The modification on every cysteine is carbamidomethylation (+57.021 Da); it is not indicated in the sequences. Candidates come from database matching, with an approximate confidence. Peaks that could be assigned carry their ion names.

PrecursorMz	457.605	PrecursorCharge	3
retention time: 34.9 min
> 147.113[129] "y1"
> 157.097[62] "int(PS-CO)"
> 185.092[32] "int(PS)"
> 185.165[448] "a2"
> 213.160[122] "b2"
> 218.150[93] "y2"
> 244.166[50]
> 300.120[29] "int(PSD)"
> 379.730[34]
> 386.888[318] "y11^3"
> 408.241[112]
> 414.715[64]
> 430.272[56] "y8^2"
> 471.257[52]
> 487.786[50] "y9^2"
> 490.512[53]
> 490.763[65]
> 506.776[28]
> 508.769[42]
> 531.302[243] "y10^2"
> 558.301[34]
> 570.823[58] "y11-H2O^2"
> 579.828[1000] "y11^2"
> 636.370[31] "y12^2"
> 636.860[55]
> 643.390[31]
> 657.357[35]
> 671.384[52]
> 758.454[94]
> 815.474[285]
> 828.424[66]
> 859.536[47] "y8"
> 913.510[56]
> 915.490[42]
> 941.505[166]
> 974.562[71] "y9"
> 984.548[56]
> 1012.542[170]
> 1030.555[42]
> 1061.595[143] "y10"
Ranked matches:
1. VLPSDTLRSALAK (confidence 99%)
Modified residues: none
Elemental formula: C60H107N17O19
Monoisotopic mass: 1369.7929 Da
Bond coverage: 7 of 12
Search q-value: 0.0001
Neutral mass: 1369.793 Da
Order not shown by the fragments: T6-L11

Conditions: Species in the dataset: Homo sapiens and Mus musculus. Recorded for this sample: genotype: JMJD5 wild type. Digestion: trypsin. Fragmentation by HCD; spectra measured on Orbitrap Fusion Lumos.